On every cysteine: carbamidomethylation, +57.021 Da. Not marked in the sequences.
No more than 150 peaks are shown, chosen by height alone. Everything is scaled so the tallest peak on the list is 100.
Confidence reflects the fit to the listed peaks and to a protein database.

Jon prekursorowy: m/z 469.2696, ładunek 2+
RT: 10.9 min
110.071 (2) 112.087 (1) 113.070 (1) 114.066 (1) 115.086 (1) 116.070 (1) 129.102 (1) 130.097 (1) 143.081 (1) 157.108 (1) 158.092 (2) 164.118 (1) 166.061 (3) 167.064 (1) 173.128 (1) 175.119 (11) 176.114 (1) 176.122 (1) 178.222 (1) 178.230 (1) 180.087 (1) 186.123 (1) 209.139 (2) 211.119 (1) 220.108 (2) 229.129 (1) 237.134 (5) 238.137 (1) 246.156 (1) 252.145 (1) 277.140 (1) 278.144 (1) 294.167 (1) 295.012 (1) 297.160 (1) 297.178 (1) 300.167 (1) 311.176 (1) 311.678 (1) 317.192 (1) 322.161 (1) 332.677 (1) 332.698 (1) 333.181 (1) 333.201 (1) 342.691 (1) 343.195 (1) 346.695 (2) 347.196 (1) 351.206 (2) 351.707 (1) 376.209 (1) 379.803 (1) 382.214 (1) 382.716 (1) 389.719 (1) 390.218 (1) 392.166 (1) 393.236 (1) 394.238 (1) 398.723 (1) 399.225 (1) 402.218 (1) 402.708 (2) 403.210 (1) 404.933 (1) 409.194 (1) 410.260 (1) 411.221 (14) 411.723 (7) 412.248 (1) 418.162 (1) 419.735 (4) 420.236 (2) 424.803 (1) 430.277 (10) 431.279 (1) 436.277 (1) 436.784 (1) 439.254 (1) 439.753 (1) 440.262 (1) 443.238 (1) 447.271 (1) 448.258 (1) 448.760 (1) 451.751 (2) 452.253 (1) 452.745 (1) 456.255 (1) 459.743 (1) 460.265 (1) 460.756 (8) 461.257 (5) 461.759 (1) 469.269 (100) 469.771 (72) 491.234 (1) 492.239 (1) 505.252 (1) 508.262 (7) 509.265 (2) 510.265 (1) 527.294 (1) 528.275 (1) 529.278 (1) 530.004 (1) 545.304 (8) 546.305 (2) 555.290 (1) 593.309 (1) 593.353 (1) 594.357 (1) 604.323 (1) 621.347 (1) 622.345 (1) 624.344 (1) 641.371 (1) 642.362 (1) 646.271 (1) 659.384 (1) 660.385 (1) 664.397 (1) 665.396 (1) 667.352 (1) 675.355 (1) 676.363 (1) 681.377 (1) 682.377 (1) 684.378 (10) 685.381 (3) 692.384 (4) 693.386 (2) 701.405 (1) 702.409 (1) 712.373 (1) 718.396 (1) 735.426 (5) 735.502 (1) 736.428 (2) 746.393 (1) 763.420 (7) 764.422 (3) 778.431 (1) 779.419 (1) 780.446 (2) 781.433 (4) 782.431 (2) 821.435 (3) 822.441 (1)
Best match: VHRDLAAR [99%]
Mods: none | Theoretical neutral mass: 936.5253 Da | Intensity explained: 88% | Bond coverage: 7 of 7 | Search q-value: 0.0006 | Specificity: one end was not made by the enzyme | Residues whose order the peaks leave open: none
Peaks accounted for: 175.119 y1; 246.156 y2; 317.192 y3; 430.277 y4; 545.304 y5; 701.405 y6; 351.206 y6^2; 419.735 y7^2; 237.134 b2; 393.236 b3; 508.262 b4; 621.347 b5; 311.176 b5^2; 692.384 b6; 346.695 b6^2; 763.420 b7; 382.214 b7^2; 157.108 y1-18; 158.092 y1-17; 229.129 y2-17; 300.167 y3-17; 527.294 y5-18; 528.275 y5-17; 684.378 y6-17; 342.691 y6-17^2; 821.435 y7-17; 411.221 y7-17^2; 376.209 b3-17; 491.234 b4-17; 604.323 b5-17; 675.355 b6-17; 746.393 b7-17; 209.139 a2; 593.353 a5; 735.426 a7; 460.265 p-18^2; 460.756 p-17^2; 469.269 p^2; 115.086 int. AA-28; 143.081 int. AA; 294.167 int. HR; 409.194 int. HRD; 456.255 int. RDLA; 110.071 imm(H); 112.087 imm(R-17); 176.122 y1 isotope; 238.137 b2 isotope; 311.678 b5^2 isotope; 343.195 y6-17^2 isotope; 347.196 b6^2 isotope; 351.707 y6^2 isotope; 382.716 b7^2 isotope; 394.238 b3 isotope; 411.723 y7-17^2 isotope; 420.236 y7^2 isotope; 431.279 y4 isotope; 461.257 p-17^2 isotope; 461.759 p-17^2 2nd isotope; 469.771 p^2 isotope; 492.239 b4-17 isotope; 509.265 b4 isotope; 510.265 b4 2nd isotope; 529.278 y5-17 isotope; 546.305 y5 isotope; 594.357 a5 isotope; 622.345 b5 isotope; 676.363 b6-17 isotope; 685.381 y6-17 isotope; 693.386 b6 isotope; 702.409 y6 isotope; 736.428 a7 isotope; 764.422 b7 isotope; 822.441 y7-17 isotope

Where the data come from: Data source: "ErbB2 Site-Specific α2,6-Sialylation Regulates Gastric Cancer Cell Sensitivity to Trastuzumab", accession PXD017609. Organism(s): Homo sapiens. Recorded for this sample: material: ErbB2 immunoprecipitate, gel band. The peptides come from proteins digested with trypsin. Fragmentation was carried out by HCD, with Orbitrap Fusion as the instrument.